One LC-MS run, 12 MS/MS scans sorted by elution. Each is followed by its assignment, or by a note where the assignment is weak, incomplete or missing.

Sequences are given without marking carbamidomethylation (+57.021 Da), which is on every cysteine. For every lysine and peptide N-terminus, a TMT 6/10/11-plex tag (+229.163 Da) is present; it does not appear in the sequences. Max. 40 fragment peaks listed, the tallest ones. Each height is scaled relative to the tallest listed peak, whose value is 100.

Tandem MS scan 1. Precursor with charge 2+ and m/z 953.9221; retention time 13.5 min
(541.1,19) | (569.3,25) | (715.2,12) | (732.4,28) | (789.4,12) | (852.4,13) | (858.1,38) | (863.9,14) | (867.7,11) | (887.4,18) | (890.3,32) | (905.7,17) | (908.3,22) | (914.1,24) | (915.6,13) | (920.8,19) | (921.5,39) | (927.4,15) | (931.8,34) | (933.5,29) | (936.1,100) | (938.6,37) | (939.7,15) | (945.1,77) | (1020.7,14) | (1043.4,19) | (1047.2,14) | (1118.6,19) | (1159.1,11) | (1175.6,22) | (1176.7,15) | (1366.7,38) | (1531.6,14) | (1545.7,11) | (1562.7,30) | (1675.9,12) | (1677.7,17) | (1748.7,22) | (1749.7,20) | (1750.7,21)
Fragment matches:
569.3	b4
732.4	b5
789.4	b6
887.4	y9
933.5	b8
945.1	prec-H2O^2
1118.6	y12
1175.6	y13
1176.7	y13 M+1
1531.6	b14
1562.7	y17-H2O
Leading candidate: N[-17.0265]QGGYGGSSSSSSYGSGR - 0.30; NQ[-17.0265]GGYGGSSSSSSYGSGR - 0.10
The doubt is over which residue is modified.
Precursor neutral mass: 1905.830 Da

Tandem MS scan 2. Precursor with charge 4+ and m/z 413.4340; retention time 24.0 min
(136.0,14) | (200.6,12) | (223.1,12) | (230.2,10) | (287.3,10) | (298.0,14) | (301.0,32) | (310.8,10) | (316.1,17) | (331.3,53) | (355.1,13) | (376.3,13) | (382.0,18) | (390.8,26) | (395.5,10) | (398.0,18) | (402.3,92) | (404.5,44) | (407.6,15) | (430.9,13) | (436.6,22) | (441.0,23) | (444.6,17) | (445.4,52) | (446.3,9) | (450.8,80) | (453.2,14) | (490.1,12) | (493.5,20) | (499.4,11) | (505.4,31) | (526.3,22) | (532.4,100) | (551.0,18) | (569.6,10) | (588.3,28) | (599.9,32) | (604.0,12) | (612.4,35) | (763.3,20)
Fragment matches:
136.0	imm(Y)
316.1	y2
331.3	b1
450.8	y6^2
453.2	y3
526.3	b6^2
532.4	y7^2
588.3	b3
599.9	b7^2
612.4	y8^2
763.3	y5
Leading candidate: TPCYHYFHCH - 0.99
Calculated mass: 1649.7070 Da; Protein: E3 ubiquitin-protein ligase RNF25 (RNF25, Q96BH1); Position in protein: 151-160; Precursor neutral mass: 1649.707 Da; Order taken from the database: C9-H10

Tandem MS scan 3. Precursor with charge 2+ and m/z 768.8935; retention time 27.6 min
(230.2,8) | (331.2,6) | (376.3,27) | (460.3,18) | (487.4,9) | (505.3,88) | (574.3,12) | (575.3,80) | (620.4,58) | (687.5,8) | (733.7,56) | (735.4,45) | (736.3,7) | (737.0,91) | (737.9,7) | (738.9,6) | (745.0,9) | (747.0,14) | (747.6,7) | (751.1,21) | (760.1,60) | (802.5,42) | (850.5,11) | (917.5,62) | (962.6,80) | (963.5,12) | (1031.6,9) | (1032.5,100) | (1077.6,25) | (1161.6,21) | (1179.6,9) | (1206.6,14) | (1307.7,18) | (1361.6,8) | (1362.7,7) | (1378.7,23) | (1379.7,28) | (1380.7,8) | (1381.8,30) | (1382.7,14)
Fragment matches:
331.2	b1
376.3	y1
460.3	b2
487.4	y2-H2O
505.3	y2
574.3	b3
620.4	y3
687.5	b4
735.4	y4
736.3	y4 M+1
760.1	prec-H2O^2
802.5	b5
850.5	y5
917.5	b6
963.5	y6
1032.5	b7
1077.6	y7
1161.6	b8
1206.6	y8
Leading candidate: TENLN[+0.9840]DDEK - 0.98
Calculated mass: 1535.7721 Da; Protein: Plastin-2 (LCP1, P13796); Position in protein: 571-579; Precursor neutral mass: 1535.772 Da; Order taken from the database: none

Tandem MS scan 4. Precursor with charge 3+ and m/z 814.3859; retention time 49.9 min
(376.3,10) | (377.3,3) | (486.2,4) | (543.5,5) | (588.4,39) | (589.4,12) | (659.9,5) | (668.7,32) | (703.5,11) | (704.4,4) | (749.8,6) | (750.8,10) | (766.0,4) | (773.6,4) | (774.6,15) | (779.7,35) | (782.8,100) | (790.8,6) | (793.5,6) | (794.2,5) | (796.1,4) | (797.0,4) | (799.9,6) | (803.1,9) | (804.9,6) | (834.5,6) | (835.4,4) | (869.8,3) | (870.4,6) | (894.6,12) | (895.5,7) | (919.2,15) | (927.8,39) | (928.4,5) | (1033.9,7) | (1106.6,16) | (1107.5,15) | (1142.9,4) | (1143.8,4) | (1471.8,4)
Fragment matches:
376.3	y1
377.3	b1
486.2	y6^2
543.5	y7^2
588.4	y3
589.4	y3 M+1
668.7	y9^2
703.5	y4
704.4	y4 M+1
774.6	y11^2
793.5	b5
834.5	y5
835.4	y5 M+1
894.6	b6
895.5	b6 M+1
919.2	b14-NH3^2
927.8	b14^2
1106.6	b8
Leading candidate: FTNSNTPN[+0.9840]SYNHMDPDK - 0.75; FTNSNTPNSYN[+0.9840]HMDPDK - 0.10; FTNSN[+0.9840]TPNSYNHMDPDK - 0.05
The doubt is over which residue is modified.
Protein: Torsin-1A-interacting protein 1 (TOR1AIP1, Q5JTV8); Position in protein: 540-556; Precursor neutral mass: 2440.136 Da

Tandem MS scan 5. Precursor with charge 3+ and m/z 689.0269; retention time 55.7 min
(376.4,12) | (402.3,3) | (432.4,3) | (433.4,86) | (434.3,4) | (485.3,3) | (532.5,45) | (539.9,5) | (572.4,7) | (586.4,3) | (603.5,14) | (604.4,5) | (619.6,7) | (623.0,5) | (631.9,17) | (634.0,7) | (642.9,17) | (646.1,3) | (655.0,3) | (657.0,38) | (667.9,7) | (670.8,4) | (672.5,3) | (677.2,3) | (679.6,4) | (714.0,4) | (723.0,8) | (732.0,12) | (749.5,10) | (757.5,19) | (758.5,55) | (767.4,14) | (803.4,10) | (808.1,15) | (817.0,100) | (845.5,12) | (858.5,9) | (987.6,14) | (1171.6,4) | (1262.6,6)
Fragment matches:
376.4	y1
402.3	y6^2
433.4	y2
434.3	y2 M+1
485.3	b7-H2O^2
532.5	y3
539.9	y8^2
572.4	b3
586.4	y4-NH3
603.5	y4
623.0	b9-H2O^2
631.9	b9^2
655.0	y10^2
672.5	y5-H2O
679.6	b10-H2O^2
723.0	b11-H2O^2
732.0	b11^2
757.5	b5
758.5	b12-H2O^2
767.4	b12^2
803.4	y6
808.1	b13-H2O^2
817.0	b13^2
858.5	b6
987.6	b7
1262.6	b9
Leading candidate: ENVNATEN[+0.9840]CISAVGK - 0.99
Calculated mass: 2064.0563 Da; Protein: Importin-5 (IPO5, O00410); Position in protein: 964-978; Precursor neutral mass: 2064.059 Da; Order taken from the database: E1-V3, N4-A5, N8-C9, I10-S11

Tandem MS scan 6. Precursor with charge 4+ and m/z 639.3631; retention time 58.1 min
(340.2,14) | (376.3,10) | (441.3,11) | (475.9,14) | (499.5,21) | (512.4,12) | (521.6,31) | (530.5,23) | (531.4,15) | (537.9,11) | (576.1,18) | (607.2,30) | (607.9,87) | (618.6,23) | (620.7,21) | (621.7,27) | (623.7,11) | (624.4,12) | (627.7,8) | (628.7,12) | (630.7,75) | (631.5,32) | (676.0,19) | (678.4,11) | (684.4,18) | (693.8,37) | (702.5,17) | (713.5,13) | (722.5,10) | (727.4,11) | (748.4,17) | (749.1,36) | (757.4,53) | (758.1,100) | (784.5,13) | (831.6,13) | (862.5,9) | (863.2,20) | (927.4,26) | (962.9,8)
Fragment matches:
376.3	y1
441.3	y2-H2O
512.4	y3-H2O
521.6	y8^2
530.5	y3
607.2	b7^2 or y10^2
684.4	b2 or y5-H2O
702.5	y5
757.4	b10^2
831.6	y6
862.5	b12^2
962.9	b14^2
Leading candidate: KPAEQAEETAPIEATAT[-18.0106]K - 0.35
Precursor neutral mass: 2553.423 Da

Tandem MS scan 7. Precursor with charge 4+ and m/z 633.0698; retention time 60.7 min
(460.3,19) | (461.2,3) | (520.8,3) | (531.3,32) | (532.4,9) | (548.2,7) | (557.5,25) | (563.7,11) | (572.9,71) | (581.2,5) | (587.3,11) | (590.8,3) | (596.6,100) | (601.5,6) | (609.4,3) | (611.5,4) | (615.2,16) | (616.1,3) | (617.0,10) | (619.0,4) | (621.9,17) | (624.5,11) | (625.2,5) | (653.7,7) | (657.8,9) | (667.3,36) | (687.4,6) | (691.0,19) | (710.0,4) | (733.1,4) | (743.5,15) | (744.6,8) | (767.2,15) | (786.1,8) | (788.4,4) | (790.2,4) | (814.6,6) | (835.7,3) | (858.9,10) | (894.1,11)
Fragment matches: nothing assigned
Leading candidate: unknown
Precursor neutral mass: 2528.250 Da

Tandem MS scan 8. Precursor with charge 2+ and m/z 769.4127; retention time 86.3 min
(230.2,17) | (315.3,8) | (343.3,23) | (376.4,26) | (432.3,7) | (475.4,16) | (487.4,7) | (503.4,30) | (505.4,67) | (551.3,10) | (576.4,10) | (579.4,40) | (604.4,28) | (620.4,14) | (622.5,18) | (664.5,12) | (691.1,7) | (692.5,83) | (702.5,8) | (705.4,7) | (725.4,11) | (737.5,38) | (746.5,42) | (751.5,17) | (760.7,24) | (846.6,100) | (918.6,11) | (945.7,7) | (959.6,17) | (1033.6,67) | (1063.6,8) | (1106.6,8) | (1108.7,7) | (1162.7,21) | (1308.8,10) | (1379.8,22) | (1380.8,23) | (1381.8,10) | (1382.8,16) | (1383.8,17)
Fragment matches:
376.4	y1
432.3	b2
487.4	y2-H2O
505.4	y2
551.3	a3
579.4	b3
620.4	y3
664.5	a4
692.5	b4
760.7	prec-H2O^2
846.6	y5
918.6	b6
959.6	y6
1033.6	b7
1106.6	y7
1162.7	b8
Leading candidate: SS[+27.9949]FLPEDEK - 0.45; S[+27.9949]SFLPEDEK - 0.40
The doubt is over which residue is modified.
Protein: Adenosine deaminase (ADA, P00813); Position in protein: 332-340; Precursor neutral mass: 1536.811 Da

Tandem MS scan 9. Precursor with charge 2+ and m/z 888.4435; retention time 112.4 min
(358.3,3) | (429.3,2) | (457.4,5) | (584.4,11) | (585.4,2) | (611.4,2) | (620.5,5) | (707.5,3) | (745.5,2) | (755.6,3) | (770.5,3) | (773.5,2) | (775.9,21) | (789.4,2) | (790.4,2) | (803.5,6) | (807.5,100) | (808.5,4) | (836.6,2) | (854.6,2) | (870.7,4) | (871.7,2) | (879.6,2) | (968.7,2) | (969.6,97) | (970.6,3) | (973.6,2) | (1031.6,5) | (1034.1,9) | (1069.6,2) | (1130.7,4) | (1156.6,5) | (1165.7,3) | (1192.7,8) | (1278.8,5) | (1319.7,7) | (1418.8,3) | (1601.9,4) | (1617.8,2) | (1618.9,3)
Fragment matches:
358.3	b2
429.3	a3
457.4	b3
611.4	y5
620.5	b4
707.5	b5
745.5	y13^2
789.4	y7-H2O
807.5	y7
808.5	y7 M+1
836.6	b6-H2O
854.6	b6
879.6	prec-H2O^2
969.6	b7
970.6	b7 M+1
1069.6	y9
1156.6	y10
1165.7	b9
1319.7	y11
1418.8	y12
1601.9	b13
Leading candidate: GAVYSFDPVGSYQ[+0.9840]R - 0.95
Calculated mass: 1774.8729 Da; Protein: Proteasome subunit beta type-1 (PSMB1, P20618); Position in protein: 147-160; Precursor neutral mass: 1774.872 Da; Order taken from the database: P8-V9, G10-Q13

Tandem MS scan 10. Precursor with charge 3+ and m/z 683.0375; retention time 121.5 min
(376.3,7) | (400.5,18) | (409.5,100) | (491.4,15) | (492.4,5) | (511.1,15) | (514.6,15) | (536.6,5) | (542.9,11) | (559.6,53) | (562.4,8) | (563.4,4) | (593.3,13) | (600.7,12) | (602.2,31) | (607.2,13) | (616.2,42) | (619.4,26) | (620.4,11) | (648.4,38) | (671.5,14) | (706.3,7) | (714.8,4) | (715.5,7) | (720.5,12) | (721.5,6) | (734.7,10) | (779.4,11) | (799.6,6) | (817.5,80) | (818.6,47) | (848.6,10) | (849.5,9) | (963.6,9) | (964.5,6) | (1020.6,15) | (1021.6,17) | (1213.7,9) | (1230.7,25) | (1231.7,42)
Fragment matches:
376.3	y1
409.5	y6^2
491.4	y2
492.4	y2 M+1
511.1	b7^2
514.6	y8^2
542.9	y9^2
559.6	b8^2
562.4	y3
600.7	y10^2
616.2	b9^2
619.4	y4
620.4	y4 M+1
720.5	y5 or b4
734.7	b12-H2O^2
779.4	b13^2
799.6	y6-H2O
817.5	y6
818.6	y6 M+1
848.6	b5
963.6	b6
964.5	b6 M+1
1020.6	b7
1230.7	b9
Leading candidate: M[+15.9949]VMIQDGPLPTGADK - 0.55; MVM[+15.9949]IQDGPLPTGADK - 0.40
The doubt is over which residue is modified.
Protein: Far upstream element-binding protein 3 (FUBP3, Q96I24); Position in protein: 196-210; Precursor neutral mass: 2046.091 Da

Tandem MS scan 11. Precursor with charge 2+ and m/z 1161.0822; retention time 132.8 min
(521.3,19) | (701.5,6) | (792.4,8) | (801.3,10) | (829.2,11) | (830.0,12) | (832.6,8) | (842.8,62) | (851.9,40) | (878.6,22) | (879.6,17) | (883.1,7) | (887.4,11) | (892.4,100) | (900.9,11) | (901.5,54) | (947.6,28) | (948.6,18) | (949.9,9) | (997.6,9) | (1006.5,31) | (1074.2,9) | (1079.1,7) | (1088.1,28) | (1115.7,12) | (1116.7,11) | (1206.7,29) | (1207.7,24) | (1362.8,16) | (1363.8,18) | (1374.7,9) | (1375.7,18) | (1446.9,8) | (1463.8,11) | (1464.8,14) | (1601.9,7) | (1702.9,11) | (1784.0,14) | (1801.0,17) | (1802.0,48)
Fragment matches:
521.3	y4
701.5	b5
832.6	b6
851.9	b15^2 or y16-H2O^2
900.9	b16^2
947.6	b7
948.6	b7 M+1
1006.5	a8 or b18^2
1115.7	y10
1206.7	b10
1207.7	b10 M+1
1362.8	b12
1374.7	y13
1446.9	b13-NH3
1463.8	b13
1801.0	b16
Leading candidate: TTGIVMDSGDGVTHTVPIYE - 0.99
Calculated mass: 2320.1460 Da; Precursor neutral mass: 2320.150 Da; Order taken from the database: T1-V5, S8-D10, G11-V12, H14-V16, P17-E20

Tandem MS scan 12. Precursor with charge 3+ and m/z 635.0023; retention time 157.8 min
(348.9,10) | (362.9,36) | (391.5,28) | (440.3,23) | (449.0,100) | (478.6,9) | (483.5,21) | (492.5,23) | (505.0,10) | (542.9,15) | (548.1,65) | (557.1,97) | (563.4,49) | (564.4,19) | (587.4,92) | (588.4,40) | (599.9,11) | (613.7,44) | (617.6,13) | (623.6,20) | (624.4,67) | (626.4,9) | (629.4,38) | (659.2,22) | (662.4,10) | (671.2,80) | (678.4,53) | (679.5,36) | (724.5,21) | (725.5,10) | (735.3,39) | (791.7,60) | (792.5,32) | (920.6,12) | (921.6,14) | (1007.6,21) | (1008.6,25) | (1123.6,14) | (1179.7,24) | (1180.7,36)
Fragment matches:
362.9	b4^2
391.5	b5^2
440.3	b2
449.0	b6^2
483.5	b7-H2O^2
492.5	b7^2
557.1	b8^2
563.4	y4
564.4	y4 M+1
587.4	b3
588.4	b3 M+1
613.7	b9^2
629.4	prec-H2O^3
659.2	y11^2
671.2	b10^2
678.4	y5
724.5	b4
725.5	b4 M+1
735.3	b11^2
791.7	b12^2
920.6	y7
1007.6	y8
1179.7	y10
Leading candidate: PLFHGDSEIDQLFR - 0.99
Calculated mass: 1901.9839 Da; Protein: Cyclin-dependent kinase 1 (CDK1, P06493); Position in protein: 202-215; Precursor neutral mass: 1901.985 Da; Order taken from the database: P1-L2, F13-R14

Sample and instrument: The biological source of the sample is Homo sapiens. The peptides come from proteins digested with trypsin. Setup: Orbitrap Fusion Lumos, CID. Fragment masses are of low resolution, good to about 0.5 m/z.